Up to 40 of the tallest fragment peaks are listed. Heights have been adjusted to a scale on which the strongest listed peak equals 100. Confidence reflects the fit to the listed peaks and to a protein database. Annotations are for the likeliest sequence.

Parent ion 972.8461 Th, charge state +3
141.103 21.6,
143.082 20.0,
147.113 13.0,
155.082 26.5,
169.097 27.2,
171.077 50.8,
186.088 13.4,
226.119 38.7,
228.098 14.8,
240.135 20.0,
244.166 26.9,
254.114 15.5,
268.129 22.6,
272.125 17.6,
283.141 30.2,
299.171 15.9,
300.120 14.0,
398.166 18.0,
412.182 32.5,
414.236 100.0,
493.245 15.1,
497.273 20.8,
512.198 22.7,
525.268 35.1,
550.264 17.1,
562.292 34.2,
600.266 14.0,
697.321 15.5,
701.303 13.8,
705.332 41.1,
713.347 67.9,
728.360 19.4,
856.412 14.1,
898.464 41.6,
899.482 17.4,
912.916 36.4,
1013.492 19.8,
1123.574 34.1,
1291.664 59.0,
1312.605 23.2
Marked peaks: {"147.113": "y1 +K", "728.360": "y6", "856.412": "y7 +Q", "1123.574": "y10 +PAV", "562.292": "y10(2+)", "1291.664": "y12 +PA", "240.135": "b2 +[Gln->pyro-Glu]-QK", "412.182": "b4 +GD", "525.268": "b5 +I", "497.273": "a5", "299.171": "internal AVQ", "414.236": "internal KGDI"}
First choice: [Gln->pyro-Glu]-QKGDIPASTTAGDTLSVPAPAVQHEESVK (90%)
Modifications: cyclisation to pyroglutamate on the N-terminus
Precursor error: +22.3 ppm
Matched intensity: 36%
Cleavages seen: 8 of 28
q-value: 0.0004
Taxon: Felis catus
Measured neutral mass: 2915.516 Da
Order not shown by the fragments: Q1-K2, G3-D4, P6-V17, P18-A19, P20-V22, H24-V28

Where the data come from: Sample species: Felis catus. Recorded for this sample: material: brain tissue; health: healthy. enzyme=trypsin. Acquisition: HCD on Q Exactive HF.